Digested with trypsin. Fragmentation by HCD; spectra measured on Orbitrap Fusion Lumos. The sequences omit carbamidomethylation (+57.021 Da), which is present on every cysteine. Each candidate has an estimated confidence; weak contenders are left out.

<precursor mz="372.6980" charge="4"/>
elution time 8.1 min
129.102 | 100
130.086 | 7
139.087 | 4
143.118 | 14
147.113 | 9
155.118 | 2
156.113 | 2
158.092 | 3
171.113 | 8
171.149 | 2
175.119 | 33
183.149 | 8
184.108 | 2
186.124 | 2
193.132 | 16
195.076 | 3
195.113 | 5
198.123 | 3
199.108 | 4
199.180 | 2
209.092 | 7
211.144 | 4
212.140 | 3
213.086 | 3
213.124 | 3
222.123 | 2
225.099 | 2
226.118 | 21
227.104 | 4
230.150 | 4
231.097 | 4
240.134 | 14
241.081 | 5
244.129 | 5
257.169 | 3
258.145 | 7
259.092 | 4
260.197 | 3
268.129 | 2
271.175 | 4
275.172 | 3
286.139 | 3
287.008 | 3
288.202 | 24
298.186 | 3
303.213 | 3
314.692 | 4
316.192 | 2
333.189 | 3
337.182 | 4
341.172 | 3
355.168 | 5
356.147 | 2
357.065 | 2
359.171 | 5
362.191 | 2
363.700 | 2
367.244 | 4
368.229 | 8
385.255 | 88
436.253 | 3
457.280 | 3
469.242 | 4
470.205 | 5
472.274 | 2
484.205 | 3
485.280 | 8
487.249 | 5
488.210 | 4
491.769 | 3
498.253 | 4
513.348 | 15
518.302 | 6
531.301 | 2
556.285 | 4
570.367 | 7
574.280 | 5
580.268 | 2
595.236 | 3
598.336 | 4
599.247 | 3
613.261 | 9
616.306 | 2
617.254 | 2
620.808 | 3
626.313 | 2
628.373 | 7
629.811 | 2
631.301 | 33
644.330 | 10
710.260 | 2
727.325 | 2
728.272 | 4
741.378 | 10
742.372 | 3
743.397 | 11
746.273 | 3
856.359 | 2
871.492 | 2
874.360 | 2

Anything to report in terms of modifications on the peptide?
Negative.

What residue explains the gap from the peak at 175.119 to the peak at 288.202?
The gap is 113.083, which matches leucine or isoleucine (L/I), residue mass 113.084.

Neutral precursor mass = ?
The calculation (m/z − 1.00728) × 4 returns 1486.763 Da.

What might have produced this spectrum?
TKEEEKDDKPIR, confident

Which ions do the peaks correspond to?
- 175.119: y1 +R
- 288.202: y2 +I
- 385.255: y3 +P
- 193.132: y3^2
- 513.348: y4 +K
- 628.373: y5 +D
- 314.692: y5^2
- 743.397: y6 +D
- 871.492: y7 +K
- 436.253: y7^2
- 629.811: y10^2 +EEE
- 230.150: b2 +TK
- 488.210: b8^2
- 158.092: y1-NH3
- 271.175: y2-NH3
- 367.244: y3-H2O
- 368.229: y3-NH3
- 491.769: y8-H2O^2
- 556.285: y9-H2O^2
- 620.808: y10-H2O^2
- 212.140: b2-H2O
- 213.124: b2-NH3
- 487.249: int KDDK